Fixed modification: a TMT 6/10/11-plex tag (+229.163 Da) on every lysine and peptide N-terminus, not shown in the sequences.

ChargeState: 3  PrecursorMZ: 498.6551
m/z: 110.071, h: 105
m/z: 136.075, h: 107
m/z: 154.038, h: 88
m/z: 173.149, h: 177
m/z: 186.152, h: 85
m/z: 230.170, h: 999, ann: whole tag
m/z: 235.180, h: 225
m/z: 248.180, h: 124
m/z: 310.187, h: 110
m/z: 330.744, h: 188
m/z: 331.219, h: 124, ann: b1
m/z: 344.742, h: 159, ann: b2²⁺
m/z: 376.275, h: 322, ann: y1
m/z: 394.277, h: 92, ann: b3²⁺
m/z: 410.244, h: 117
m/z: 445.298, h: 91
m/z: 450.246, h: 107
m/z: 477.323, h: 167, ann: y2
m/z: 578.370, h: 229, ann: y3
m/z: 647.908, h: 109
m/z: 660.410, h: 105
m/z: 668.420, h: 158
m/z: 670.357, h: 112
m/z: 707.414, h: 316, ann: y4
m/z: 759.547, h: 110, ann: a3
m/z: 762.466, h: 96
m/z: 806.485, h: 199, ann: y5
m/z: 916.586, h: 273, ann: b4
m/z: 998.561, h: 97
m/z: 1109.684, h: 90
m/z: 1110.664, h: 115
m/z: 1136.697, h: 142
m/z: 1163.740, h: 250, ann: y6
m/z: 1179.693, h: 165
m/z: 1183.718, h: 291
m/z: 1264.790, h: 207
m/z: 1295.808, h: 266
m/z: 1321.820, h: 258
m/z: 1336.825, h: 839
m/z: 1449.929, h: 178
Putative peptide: TKVETTK
Assignment confidence: 99%
Competing matches: none
Mods: only the fixed ones
Molecular formula: C58[13C]12H123N12[15N]3O19
Calculated monoisotopic mass: 1492.9433 Da
Bond coverage: 6 of 6
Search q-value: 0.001
Observed mass: 1492.943 Da
Residues the ladder does not order: none

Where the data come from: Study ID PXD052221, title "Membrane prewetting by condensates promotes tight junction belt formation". Sample organism: Canis lupus familiaris. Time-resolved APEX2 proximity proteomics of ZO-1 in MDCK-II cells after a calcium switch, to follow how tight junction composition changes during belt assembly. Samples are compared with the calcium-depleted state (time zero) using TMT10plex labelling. Recorded for this sample: strain: MDCK-II. Proteolytic enzyme: trypsin. MS instrument: Orbitrap Fusion Lumos.